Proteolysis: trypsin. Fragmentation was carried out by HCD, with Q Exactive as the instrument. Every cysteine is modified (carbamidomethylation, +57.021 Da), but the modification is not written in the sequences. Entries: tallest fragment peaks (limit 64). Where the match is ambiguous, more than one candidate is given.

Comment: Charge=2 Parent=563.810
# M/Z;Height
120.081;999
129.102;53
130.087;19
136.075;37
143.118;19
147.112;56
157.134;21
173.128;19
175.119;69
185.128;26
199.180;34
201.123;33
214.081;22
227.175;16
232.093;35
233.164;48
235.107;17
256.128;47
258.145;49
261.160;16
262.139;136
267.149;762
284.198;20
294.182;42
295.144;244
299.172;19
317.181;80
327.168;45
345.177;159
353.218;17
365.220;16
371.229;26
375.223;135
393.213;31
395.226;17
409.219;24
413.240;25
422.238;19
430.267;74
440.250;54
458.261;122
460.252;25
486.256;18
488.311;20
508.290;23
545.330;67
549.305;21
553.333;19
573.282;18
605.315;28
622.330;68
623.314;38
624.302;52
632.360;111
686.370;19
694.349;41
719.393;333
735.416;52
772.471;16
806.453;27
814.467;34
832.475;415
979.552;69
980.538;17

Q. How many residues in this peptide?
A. Number of residues: 10.

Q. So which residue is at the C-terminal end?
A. Lysine (K).

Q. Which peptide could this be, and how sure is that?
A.
1) FFLSSGLIDK: near certain, 99%

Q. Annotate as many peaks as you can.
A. 120.08 (immonium F); 129.10 (y1-H2O); 130.09 (y1-NH3); 147.11 (y1); 173.13 (internal LS-CO); 199.18 (internal LI-CO); 201.12 (internal LS); 214.08 (internal SSG-H2O); 227.18 (internal LI); 232.09 (internal SSG); 233.16 (internal FL-CO); 258.15 (internal SGL); 261.16 (internal FL); 262.14 (y2); 267.15 (a2); 284.20 (internal GLI); 295.14 (b2); 345.18 (internal LSSG); 371.23 (internal SGLI); 375.22 (y3); 488.31 (y4); 545.33 (y5); 632.36 (y6); 719.39 (y7); 814.47 (y8-H2O); 832.48 (y8); 979.55 (y9)

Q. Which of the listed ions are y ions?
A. y1, y2, y3, y4, y5, y6, y7, y8 and y9.

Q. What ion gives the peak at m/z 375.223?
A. The signal at m/z 375.223 is annotated y3: the last 3 residues (IDK), charge 1+.

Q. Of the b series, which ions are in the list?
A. b2.